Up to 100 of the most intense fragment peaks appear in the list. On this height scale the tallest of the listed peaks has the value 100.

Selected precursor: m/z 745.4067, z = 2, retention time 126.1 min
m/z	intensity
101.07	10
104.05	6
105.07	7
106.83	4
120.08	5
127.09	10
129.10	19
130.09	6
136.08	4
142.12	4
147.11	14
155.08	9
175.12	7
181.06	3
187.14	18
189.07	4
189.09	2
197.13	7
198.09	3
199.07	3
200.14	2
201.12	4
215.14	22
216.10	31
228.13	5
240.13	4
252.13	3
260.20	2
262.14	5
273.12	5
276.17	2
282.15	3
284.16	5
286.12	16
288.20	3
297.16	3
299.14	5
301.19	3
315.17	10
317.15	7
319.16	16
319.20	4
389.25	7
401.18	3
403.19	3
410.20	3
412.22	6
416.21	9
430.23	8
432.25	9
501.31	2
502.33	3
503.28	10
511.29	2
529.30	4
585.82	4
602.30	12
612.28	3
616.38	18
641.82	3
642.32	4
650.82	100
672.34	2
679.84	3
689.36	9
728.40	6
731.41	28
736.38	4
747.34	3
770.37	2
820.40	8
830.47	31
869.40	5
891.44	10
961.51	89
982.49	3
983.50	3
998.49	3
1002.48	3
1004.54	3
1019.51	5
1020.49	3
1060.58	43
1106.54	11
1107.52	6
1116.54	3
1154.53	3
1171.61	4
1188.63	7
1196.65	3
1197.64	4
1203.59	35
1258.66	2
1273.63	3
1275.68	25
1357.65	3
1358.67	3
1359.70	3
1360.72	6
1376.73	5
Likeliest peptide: ITSQVMVDNLTLR (confidence 0.99)
Modified residues: none
Calculated mass: 1488.7970 Da
Mass error: +1.2 ppm
Matched intensity: 44%
Protein: Enoyl-CoA hydratase domain-containing protein 3, mitochondrial (ECHDC3, A0A8V0XN01)
Measured neutral mass: 1488.799 Da
Residues the ladder does not order: none
Peaks accounted for:
y1: 175.12
y2: 288.20
y3: 389.25
y4: 502.33
y5: 616.38
y6: 731.41
y7: 830.47
y8: 961.51
y9: 1060.58
y10: 1188.63
y11: 1275.68
y12: 1376.73
b2: 215.14
b4: 430.23
b5: 529.30
y10-H2O++: 585.82
y11-NH3: 1258.66
y12-NH3: 1359.70
b2-H2O: 197.13
b3-H2O: 284.16
b4-H2O: 412.22
b5-H2O: 511.29
a2: 187.14
internal-SQV-H2O: 297.16
internal-TSQ-H2O: 299.14
internal-SQV: 315.17
internal-TSQ: 317.15
internal-TSQV: 416.21
Q immonium: 101.07
M immonium: 104.05

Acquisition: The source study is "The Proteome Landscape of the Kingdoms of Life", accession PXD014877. The protein sample was treated with trypsin for digestion. Fragment spectra were generated by HCD and measured on Q Exactive.